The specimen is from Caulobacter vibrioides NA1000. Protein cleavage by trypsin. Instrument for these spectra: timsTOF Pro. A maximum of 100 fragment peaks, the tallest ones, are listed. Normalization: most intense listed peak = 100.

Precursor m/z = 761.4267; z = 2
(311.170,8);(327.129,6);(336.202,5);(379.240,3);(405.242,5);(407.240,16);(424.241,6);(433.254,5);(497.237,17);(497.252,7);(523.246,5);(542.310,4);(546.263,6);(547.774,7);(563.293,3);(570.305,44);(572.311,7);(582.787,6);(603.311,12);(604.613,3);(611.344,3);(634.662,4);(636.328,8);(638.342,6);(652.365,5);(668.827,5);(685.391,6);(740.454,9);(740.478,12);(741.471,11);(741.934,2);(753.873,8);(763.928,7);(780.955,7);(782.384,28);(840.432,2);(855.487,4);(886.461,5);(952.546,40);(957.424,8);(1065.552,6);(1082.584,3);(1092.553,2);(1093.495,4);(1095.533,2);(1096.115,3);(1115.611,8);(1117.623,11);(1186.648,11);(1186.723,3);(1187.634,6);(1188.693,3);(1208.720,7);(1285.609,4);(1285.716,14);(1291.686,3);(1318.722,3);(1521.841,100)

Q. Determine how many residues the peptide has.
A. Its length is 14 residues.

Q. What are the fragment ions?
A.
740.478 y7
855.487 y8 +D
952.546 y9 +P
1115.611 y10 +Y
1186.648 y11 +A
1285.716 y12 +V
336.202 b3 +HVV
407.240 b4 +A
570.305 b5 +Y
782.384 b7 +PD
497.237 b9++ +PN
1092.553 b10 +V
603.311 b11++ +L
1318.722 b12 +I
1187.634 b11-H2O
542.310 a5
1521.841 precursor
311.170 internal-PNV
327.129 internal-DPN

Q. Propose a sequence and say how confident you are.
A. HVVAYPDPNVLIGK
How sure: confident, 99%

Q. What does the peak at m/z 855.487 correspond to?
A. m/z 855.487, ion y8, the last 8 residues (DPNVLIGK), charge 1+.

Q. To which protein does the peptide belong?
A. Putative phosphoribosylaminoimidazole-succinocarboxamide synthase 2 (purC2, Q9A3G2), residues 79 to 92.

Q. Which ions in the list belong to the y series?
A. y7, y8, y9, y10, y11 and y12.

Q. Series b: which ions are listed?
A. b3, b4, b5, b7, b9, b10, b11 and b12.